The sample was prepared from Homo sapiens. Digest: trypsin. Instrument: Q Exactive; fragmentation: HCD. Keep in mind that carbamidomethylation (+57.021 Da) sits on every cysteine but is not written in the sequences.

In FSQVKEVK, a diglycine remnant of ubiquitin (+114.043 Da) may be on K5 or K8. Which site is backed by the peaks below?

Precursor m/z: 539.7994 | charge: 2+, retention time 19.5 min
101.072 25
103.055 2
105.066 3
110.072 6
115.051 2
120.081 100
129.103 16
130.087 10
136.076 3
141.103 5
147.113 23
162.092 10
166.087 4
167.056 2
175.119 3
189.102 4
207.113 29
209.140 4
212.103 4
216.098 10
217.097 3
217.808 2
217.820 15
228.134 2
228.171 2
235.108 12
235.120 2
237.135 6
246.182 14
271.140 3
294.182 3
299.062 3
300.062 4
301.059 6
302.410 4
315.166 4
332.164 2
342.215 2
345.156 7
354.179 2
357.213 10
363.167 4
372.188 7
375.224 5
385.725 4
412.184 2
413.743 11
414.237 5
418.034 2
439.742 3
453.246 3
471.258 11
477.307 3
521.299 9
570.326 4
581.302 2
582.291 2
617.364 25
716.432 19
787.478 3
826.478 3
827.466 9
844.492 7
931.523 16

When tested against y1+ at 147.113, y2+ at 246.182 and y3+ at 375.224, the placement at K5 holds and the placement at K8 does not. The location is K5: FSQVK[GG]EVK.

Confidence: 99%
Assigned peaks: 120.081 [imm(F)], 207.113 [a2+], 101.072 [imm(Q)], 617.364 [y4+], 147.113 [y1+], 716.432 [y5+], 931.523 [y7+], 129.103 [y1-H2O+], 246.182 [y2+], 235.108 [b2+], 413.743 [y6-H2O++], 471.258 [int VK[GG]E], 357.213 [y3-H2O+], 130.087 [y1-NH3+], 216.098 [int SQ], 827.466 [y6-NH3+], 844.492 [y6+], 345.156 [b3-H2O+], 372.188 [int K[GG]E], 375.224 [y3+], 414.237 [y6-NH3++], 363.167 [b3+], 570.326 [int VK[GG]EV], 315.166 [int SQV], 217.097 [b2-H2O+], 453.246 [int VK[GG]E-H2O], 826.478 [y6-H2O+], 354.179 [int K[GG]E-H2O], 228.134 [int QV], 342.215 [int VK[GG]], 228.171 [y2-H2O+]